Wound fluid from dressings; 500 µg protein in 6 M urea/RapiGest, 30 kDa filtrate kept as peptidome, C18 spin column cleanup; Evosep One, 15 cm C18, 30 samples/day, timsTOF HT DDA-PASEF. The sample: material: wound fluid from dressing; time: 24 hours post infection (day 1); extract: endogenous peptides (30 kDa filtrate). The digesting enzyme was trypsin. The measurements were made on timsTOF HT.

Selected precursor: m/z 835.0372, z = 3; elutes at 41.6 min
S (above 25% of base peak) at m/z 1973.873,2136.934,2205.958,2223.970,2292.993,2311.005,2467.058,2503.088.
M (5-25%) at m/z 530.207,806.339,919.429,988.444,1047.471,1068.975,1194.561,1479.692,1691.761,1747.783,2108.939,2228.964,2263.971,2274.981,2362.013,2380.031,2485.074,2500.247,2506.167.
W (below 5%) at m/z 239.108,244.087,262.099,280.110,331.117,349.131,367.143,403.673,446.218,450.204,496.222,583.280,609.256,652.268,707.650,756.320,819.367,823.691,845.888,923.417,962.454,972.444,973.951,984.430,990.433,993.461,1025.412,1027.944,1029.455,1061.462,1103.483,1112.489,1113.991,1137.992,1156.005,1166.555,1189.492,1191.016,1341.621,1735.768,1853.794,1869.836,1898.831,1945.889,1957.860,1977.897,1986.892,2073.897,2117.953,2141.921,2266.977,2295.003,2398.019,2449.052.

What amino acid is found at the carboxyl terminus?
Serine, i.e. S.

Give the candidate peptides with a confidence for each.
* THPGGPGSDLAGFFHPDGPEYSSSS	0.99

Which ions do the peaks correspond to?
262.099 → y(3)-H2O
280.110 → y(3)
349.131 → y(4)-H2O
367.143 → y(4)
403.673 → b(9)^2
450.204 → b(5)
530.207 → y(5)
806.339 → b(9)
845.888 → b(17)^2
919.429 → b(10)
972.444 → b(11)-H2O
1025.412 → y(10)
1029.455 → b(12)-H2O
1047.471 → b(12)
1068.975 → b(21)^2
1103.483 → b(22)-H2O^2
1112.489 → b(22)^2
1156.005 → b(23)^2
1166.555 → a(13)
1194.561 → b(13)
1341.621 → b(14)
1747.783 → b(18)
1945.889 → a(20)
1973.873 → b(20)
2108.939 → a(21)
2136.934 → b(21)
2205.958 → b(22)-H2O
2223.970 → b(22)
2292.993 → b(23)-H2O
2311.005 → b(23)
2380.031 → b(24)-H2O
2398.019 → b(24)
2503.088 → parent

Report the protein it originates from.
Fibrinogen alpha chain (A0A8D1JIP8), residues 606 to 630 (other genes whose proteins hold it: 12).